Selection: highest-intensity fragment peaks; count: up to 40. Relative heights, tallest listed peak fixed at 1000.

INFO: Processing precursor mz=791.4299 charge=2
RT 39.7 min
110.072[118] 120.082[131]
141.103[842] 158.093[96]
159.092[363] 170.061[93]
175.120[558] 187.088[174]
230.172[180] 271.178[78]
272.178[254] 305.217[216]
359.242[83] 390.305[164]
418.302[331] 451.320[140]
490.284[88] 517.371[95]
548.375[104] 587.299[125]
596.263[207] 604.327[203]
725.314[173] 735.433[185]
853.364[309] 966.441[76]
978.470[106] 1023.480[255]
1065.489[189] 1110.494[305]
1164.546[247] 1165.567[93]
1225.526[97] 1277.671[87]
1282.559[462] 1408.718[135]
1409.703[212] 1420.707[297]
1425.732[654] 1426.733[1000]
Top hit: (tmtpro)-IVSMNENMALR (99%)
Modifications: a TMTpro tag on the N-terminus
Calculated monoisotopic mass: 1580.8339 Da
Cleavages seen: 6 of 10
Protein: Phosphatidate cytidylyltransferase, mitochondrial (Tamm41, Q3TUH1)
Protein positions: 140-150
Taxon: Mus musculus
Residues the ladder does not order: S3-E6, A9-L10
Annotated peaks: 158.093 y1-NH3+, 175.120 y1+, 271.178 y2-NH3+, 305.217 tag ion, 359.242 y3+, 390.305 a1+, 418.302 b1+, 490.284 y4+, 517.371 b2+, 587.299 y5-NH3+, 604.327 y5+, 1065.489 y9+, 1164.546 y10+

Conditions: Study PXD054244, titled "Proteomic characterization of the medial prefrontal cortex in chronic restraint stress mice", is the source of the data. Sample species: Mus musculus. Sample conditions: material: medial prefrontal cortex. Protease used: trypsin. Instrument | Orbitrap Fusion Lumos.